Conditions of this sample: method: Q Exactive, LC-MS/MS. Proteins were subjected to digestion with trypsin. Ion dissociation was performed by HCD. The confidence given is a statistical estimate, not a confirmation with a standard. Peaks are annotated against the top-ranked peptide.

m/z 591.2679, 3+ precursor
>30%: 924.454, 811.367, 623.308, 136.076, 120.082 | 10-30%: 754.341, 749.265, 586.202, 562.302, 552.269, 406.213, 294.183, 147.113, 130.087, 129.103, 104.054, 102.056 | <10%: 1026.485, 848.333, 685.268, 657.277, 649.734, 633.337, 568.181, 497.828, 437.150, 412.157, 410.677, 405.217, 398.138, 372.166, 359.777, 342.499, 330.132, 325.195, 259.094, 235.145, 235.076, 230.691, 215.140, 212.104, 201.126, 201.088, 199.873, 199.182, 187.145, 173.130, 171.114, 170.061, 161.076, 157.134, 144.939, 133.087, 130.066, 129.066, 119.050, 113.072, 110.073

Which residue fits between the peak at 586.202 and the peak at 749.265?
The separation is 163.063, consistent with tyrosine (Y) at residue mass 163.063.

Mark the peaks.
102.056 is E immonium, 104.054 is M immonium, 120.082 is F immonium, 129.103 is y1-H2O, 130.087 is y1-NH3, 136.076 is Y immonium, 147.113 is y1, 171.114 is internal LG, 201.088 is internal AE, 235.076 is internal M[Oxidation]S, 259.094 is internal EE, 294.183 is y2, 330.132 is internal AEE, 405.217 is y3-H2O, 437.150 is b4-H2O, 552.269 is y4, 586.202 is b5, 623.308 is y5, 685.268 is b6-CH4SO, 749.265 is b6, 754.341 is y6, 811.367 is y7, 848.333 is b7, 924.454 is y8

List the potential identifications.
YGM[Oxidation]SMYVLGMAEEFK (85%); else YGMSM[Oxidation]YVLGMAEEFK (10%)
Positional isomers that this scan does not fully resolve.

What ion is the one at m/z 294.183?
The signal at m/z 294.183 corresponds to y2, namely the last 2 residues (FK), charge 1+.

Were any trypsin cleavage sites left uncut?
Zero.

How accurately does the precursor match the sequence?
Using the theoretical m/z of 591.2628, one obtains an error of +8.6 ppm.